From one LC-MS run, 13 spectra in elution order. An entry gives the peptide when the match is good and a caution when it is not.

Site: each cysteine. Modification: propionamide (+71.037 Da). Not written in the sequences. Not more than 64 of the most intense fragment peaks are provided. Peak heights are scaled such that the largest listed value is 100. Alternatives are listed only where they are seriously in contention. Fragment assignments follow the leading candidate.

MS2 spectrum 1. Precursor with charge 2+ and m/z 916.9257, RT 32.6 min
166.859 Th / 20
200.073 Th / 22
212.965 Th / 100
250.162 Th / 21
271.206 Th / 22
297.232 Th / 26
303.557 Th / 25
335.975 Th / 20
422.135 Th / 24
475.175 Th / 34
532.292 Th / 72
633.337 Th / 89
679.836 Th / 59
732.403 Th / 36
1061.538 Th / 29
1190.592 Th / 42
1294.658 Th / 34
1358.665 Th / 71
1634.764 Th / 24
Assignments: 532.292 y4; 633.337 y5 +T; 732.403 y6 +V; 1061.538 y9 +NNT; 1190.592 y10 +E; 1358.665 y12 +PA; 679.836 y12^2; 475.175 b5
Rank 1: SSGNEPAENNTVTPM(ox)LR
Assignment confidence: 85%
Mods: oxidation on M15; Formula: C73H121N23O30S; Source protein: Protein arginine methyltransferase NDUFAF7, mitochondrial (NDUFAF7, Q2KHV5); Position in protein: 29-45; Neutral mass: 1831.837 Da; Cleavage: one end was not made by the enzyme

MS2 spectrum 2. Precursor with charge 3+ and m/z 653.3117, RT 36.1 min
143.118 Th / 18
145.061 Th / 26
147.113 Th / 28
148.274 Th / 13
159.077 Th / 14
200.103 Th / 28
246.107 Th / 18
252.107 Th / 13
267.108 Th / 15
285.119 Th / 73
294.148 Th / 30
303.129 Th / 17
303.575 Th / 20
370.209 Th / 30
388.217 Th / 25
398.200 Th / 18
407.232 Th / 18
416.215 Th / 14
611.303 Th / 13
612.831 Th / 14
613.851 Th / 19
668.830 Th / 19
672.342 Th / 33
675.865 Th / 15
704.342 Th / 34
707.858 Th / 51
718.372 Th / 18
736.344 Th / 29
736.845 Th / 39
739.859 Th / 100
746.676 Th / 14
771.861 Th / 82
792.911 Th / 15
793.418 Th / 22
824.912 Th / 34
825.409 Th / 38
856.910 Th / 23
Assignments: 147.113 y1 +K; 294.148 y2 +M(ox); 407.232 y3 +I; 736.344 y12^2; 771.861 y13^2 +A; 856.910 y15^2 +GI; 145.061 b2 +SG; 246.107 b3 +T; 303.129 b4 +G; 416.215 b5 +I; 704.342 y12-CH4SO^2; 739.859 y13-CH4SO^2; 824.912 y15-CH4SO^2; 285.119 b4-H2O; 398.200 b5-H2O; 388.217 a5; 736.845 y12^2 M+1; 825.409 y15-CH4SO^2 M+1
Rank 1: SGTGIAAM(diox)SVMRPEMIM(ox)K
Assignment confidence: 20%
Not ruled out: SGTGIAAMSVM(diox)RPEMIM(ox)K - 15%
Neutral mass: 1956.913 Da

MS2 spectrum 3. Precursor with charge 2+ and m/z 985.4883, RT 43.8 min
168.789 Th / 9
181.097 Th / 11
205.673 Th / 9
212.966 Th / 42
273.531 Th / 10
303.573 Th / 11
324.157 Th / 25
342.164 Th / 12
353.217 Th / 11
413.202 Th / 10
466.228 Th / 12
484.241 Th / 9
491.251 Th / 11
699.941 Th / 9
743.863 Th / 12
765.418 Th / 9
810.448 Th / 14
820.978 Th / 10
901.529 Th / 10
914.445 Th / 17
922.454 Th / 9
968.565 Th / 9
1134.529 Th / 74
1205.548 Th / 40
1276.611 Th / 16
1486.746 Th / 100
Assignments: 491.251 y5; 922.454 y10; 1134.529 y12 +PD; 1205.548 y13 +A; 1276.611 y14 +A; 1486.746 y16 +PL; 743.863 y16^2; 914.445 y19^2 +PTE(me); 484.241 b5; 765.418 b8 +PLA; 466.228 b5-H2O; 353.217 PLAA internal; 413.202 APTE(me) internal
Rank 1: AAPTE(me)PLAAPDSTTAAGEASK
Assignment confidence: 40%
Neutral mass: 1968.962 Da

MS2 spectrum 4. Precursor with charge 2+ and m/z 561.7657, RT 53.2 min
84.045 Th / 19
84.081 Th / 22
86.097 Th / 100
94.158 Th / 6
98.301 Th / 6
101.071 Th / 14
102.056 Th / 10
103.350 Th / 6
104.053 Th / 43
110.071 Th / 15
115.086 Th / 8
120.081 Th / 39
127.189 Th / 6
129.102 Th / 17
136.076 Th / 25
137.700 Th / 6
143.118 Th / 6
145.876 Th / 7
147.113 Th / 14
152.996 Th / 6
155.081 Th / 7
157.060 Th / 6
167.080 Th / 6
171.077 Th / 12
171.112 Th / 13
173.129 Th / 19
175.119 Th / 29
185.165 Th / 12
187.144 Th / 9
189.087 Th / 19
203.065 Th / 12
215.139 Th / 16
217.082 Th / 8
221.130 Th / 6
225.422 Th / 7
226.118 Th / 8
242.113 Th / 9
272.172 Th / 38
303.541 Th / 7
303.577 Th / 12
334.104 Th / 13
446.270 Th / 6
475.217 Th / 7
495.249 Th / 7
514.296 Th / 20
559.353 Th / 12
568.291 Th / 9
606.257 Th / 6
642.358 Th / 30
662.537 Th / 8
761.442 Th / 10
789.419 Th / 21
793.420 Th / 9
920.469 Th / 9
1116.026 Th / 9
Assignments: 175.119 y1 +R; 272.172 y2 +P; 514.296 y4 +LE; 642.358 y5 +Q; 789.419 y6 +F; 920.469 y7 +M; 203.065 b2 +SD; 334.104 b3 +M; 84.045 imm(E-H2O); 86.097 imm(L/I); 101.071 imm(Q); 102.056 imm(E); 104.053 imm(M); 120.081 imm(F)
Rank 1: SDMFQLEPR
Assignment confidence: 99%
Mods: none; Formula: C48H75N13O16S; Source protein: Cadherin-16 (CDH16, Q5E9G7); Position in protein: 177-185; Neutral mass: 1121.517 Da; Cleavage: one end was not made by the enzyme

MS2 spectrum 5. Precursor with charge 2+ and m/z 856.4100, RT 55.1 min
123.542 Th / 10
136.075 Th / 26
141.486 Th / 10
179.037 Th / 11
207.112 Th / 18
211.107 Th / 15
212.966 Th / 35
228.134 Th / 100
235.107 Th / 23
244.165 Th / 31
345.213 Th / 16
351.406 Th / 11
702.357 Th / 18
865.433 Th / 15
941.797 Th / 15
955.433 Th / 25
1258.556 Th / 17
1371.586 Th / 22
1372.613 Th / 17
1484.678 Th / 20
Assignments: 244.165 y2 +PK; 345.213 y3 +T; 702.357 y6 +EDL; 865.433 y7 +Y; 1371.586 y11; 1484.678 y12 +I; 228.134 b2 +VQ; 211.107 b2-NH3; 136.075 imm(Y)
Rank 1: VQINDNYYEDLTPK
Assignment confidence: 90%
Mods: none; Formula: C76H114N18O27; Neutral mass: 1710.805 Da; Cleavage: one end was not made by the enzyme

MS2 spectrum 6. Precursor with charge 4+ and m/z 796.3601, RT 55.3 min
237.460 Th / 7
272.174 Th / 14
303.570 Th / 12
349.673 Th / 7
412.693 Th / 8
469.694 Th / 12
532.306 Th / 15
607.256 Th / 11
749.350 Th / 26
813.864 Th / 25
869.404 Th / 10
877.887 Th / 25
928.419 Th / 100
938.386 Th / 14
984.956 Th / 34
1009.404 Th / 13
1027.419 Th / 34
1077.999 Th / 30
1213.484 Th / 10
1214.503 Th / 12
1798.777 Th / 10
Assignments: 532.306 y6; 749.350 y14^2; 813.864 y15^2 +E; 877.887 y16^2 +Q; 928.419 y17^2 +T; 984.956 y18^2 +I; 1077.999 y19^2 +W; 1027.419 b10; 1213.484 b11 +W; 607.256 b11^2; 938.386 b9-H2O; 469.694 b9-H2O^2; 1009.404 b10-H2O
Rank 1: WTHNSDGGTAWITQESFDRDETDSGAGLK isolated at M+1
Assignment confidence: 90%
Mods: none; Formula: C135H197N39O51; Source protein: DNA fragmentation factor subunit alpha (DFFA, Q0VC37); Position in protein: 94-122; Neutral mass: 3181.411 Da (M+1 peak)

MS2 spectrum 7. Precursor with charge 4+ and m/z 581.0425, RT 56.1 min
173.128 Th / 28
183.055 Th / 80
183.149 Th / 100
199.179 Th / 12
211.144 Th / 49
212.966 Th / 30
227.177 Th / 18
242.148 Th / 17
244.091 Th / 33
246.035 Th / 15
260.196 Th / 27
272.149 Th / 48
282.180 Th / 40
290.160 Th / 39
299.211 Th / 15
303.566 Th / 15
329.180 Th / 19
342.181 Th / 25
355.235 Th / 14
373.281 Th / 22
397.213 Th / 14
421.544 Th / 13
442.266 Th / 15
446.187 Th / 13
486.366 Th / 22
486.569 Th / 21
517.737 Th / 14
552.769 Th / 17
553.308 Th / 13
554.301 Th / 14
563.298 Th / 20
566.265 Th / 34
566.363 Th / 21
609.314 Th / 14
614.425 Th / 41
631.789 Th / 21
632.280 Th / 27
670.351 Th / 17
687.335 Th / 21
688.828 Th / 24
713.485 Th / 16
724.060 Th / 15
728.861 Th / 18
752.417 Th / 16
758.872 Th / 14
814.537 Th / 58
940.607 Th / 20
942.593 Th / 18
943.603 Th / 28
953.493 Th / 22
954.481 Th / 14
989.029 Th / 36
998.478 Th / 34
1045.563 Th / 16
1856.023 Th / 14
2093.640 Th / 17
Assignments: 260.196 y2 +LK; 373.281 y3 +L; 486.366 y4 +I; 614.425 y5 +Q; 713.485 y6 +V; 814.537 y7 +T
Rank 1: TLHQ(deam)GDSLECM(ox)AMTVQILLK isolated at M+2
Assignment confidence: 45%
Not ruled out: TLHQGDSLECM(ox)AMTVQILLK isolated at M+3 - 25%; TLHQGDSLECMAM(ox)TVQILLK isolated at M+3 - 20%
Source protein: Coatomer subunit epsilon (COPE, Q28104); Position in protein: 139-158; Neutral mass: 2320.141 Da (M+2 peak)

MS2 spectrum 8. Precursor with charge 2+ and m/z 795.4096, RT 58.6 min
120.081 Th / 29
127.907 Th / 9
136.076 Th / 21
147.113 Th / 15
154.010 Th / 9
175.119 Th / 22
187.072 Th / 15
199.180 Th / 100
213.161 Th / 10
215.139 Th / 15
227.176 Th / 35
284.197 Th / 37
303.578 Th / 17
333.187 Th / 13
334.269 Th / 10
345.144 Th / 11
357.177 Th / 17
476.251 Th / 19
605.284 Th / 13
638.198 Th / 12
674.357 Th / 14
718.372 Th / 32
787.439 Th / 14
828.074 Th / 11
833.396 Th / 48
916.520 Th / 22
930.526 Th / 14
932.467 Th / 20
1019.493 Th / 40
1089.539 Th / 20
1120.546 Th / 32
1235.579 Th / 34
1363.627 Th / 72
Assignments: 175.119 y1 +R; 333.187 y3 +TG; 476.251 y4 +E(me); 605.284 y5 +E; 718.372 y6 +L; 833.396 y7 +D; 932.467 y8 +V; 1019.493 y9 +S; 1120.546 y10 +T; 1235.579 y11 +D; 1363.627 y13 +GA; 227.176 b2 +IL; 284.197 b3 +G; 199.180 a2; 187.072 AD internal; 357.177 LGAD internal
Rank 1: ILGADTSVDLEE(me)TGR
Assignment confidence: 80%
Not ruled out: ILGADTSVDLE(me)ETGR - 10%
Source protein: ATP synthase F(1) complex subunit alpha, mitochondrial (ATP5F1A, P19483); Position in protein: 59-73; Neutral mass: 1588.805 Da

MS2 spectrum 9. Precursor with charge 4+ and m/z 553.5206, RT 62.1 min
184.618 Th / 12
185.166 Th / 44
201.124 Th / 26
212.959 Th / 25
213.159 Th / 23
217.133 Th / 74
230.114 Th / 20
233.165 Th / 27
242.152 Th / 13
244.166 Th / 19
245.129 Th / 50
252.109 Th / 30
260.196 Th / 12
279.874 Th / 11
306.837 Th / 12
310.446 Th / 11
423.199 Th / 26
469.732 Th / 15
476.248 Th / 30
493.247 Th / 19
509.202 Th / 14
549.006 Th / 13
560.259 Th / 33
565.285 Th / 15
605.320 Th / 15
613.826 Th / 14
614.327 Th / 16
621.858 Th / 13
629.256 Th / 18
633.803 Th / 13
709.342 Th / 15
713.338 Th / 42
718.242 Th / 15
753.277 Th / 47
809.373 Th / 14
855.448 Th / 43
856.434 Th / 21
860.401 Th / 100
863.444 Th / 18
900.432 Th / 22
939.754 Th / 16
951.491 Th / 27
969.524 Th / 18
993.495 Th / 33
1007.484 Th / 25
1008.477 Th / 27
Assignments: 260.196 y2 +LK; 855.448 y7; 252.109 b2 +NH; 753.277 b6
Rank 1: NHQEEDLTQFLCANHVLK isolated at M+1
Assignment confidence: 70%
Not ruled out: NHQEEDLTQFLCAN(deam)HVLK - 15%
Neutral mass: 2210.053 Da (M+1 peak)

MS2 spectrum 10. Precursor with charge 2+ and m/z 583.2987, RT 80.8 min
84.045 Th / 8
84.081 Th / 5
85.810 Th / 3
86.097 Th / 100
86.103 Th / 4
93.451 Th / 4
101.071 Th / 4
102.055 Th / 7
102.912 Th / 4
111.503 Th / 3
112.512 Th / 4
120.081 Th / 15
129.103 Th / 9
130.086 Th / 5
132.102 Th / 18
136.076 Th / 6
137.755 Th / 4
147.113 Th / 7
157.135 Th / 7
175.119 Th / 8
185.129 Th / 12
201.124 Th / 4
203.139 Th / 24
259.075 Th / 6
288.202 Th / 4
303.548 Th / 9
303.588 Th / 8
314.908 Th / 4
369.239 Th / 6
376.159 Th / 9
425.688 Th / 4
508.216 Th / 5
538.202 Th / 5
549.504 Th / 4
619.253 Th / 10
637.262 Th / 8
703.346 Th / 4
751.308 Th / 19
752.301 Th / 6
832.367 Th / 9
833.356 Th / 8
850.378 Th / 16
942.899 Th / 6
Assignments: 132.102 y1 +L; 203.139 y2 +A; 538.202 b4; 637.262 b5 +V; 751.308 b6 +N; 850.378 b7 +V; 185.129 y2-H2O; 259.075 b2-H2O; 619.253 b5-H2O; 832.367 b7-H2O; 833.356 b7-NH3; 102.055 a1; 84.045 imm(E-H2O); 86.097 imm(L/I); 120.081 imm(F)
Rank 1: EM(ox)FNVNVLAL
Assignment confidence: 99%
Mods: oxidation on M2; Formula: C52H84N12O16S; Source protein: Dehydrogenase/reductase SDR family member 11 (DHRS11, Q3ZBV9); Position in protein: 111-120; Neutral mass: 1164.583 Da; Cleavage: one end was not made by the enzyme

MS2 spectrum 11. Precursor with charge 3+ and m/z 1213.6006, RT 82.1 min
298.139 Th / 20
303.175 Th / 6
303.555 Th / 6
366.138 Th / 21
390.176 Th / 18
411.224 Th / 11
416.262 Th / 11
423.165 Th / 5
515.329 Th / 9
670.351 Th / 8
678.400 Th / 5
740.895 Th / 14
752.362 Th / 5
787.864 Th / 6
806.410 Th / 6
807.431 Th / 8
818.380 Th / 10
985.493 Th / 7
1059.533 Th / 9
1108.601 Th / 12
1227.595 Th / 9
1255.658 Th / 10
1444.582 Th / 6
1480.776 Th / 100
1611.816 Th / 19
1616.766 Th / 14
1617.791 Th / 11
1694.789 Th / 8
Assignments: 303.175 y2 +QR; 416.262 y3 +I; 515.329 y4 +V; 678.400 y5 +Y; 807.431 y6 +E; 1108.601 y9 +STI; 1255.658 y10 +F; 1480.776 y12 +PQ; 740.895 y12^2; 1611.816 y13 +M; 806.410 y13^2; 390.176 b3 +NQF; 818.380 b7; 1059.533 b10 +AGI; 1616.766 b15; 298.139 PAE internal; 411.224 PAEL internal
Rank 1: NQFPPAYAGISEVNQPAELMPQFSTIEYVIQR isolated at M+1
Assignment confidence: 70%
Not ruled out: NQFPPAYAGISEVN(deam)QPAELMPQFSTIEYVIQR - 15%
Source protein: Protein transport protein Sec23B (SEC23B, Q3SZN2); Position in protein: 92-123; Neutral mass: 3637.780 Da (M+1 peak)

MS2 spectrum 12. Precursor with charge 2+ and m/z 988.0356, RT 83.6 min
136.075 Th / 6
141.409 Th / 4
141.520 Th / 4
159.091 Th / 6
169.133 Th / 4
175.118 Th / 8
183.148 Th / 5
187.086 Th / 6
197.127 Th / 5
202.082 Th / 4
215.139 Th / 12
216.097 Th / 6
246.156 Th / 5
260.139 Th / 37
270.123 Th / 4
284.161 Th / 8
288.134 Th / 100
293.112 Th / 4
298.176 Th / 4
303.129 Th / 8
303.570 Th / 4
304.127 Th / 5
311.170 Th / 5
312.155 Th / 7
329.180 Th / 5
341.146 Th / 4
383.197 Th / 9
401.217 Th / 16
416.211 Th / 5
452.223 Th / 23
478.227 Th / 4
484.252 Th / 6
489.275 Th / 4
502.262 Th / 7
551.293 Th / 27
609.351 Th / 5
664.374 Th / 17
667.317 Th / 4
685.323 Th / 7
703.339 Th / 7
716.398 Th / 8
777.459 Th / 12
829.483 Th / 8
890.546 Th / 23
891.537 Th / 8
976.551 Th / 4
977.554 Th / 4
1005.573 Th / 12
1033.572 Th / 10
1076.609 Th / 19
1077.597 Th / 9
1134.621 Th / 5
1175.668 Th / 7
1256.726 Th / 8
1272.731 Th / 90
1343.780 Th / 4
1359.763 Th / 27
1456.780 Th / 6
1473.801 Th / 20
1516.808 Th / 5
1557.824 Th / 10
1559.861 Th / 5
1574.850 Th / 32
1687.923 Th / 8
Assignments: 175.118 y1 +R; 246.156 y2 +A; 1473.801 y13; 1574.850 y14 +T; 1687.923 y15 +I; 288.134 b2 +CL; 401.217 b3 +I; 502.262 b4 +T; 1516.808 b13; 1456.780 y13-NH3; 1557.824 y14-NH3; 270.123 b2-H2O; 484.252 b4-H2O; 260.139 a2
Rank 1: CLITFLLAGIECPRGAR
Assignment confidence: 50%
Neutral mass: 1974.057 Da

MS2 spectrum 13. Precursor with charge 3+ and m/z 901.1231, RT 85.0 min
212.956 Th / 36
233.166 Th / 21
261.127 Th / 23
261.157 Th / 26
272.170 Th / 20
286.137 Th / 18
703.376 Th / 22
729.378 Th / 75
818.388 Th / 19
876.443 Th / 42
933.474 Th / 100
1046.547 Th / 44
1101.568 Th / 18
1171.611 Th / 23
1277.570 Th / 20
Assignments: 261.157 y2 +NK; 729.378 y6; 876.443 y7 +F; 933.474 y8 +G; 1046.547 y9 +L; 261.127 b2 +LM(ox); 703.376 b6; 818.388 b7 +D; 1277.570 b11-H2O
Rank 1: LM(ox)ISELDFQDSVFILGFPEELNK isolated at M+1
Assignment confidence: 90%
Mods: oxidation on M2; Formula: C124H190N26O39S; Source protein: COMM domain containing 2 (COMMD2, A0AAA9TLK0); Position in protein: 75-97; Neutral mass: 2700.347 Da (M+1 peak)

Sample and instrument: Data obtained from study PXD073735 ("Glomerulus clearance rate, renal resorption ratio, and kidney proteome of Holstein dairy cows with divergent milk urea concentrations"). The material is from Bos taurus. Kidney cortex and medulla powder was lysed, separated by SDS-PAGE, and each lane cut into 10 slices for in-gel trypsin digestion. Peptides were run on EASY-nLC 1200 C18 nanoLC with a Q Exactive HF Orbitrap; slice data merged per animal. Sample details: strain: German Holstein; material: kidney cortex and medulla; medium: total mixed ration, 15% crude protein. Protease used: trypsin. The measurements were made on Q Exactive HF.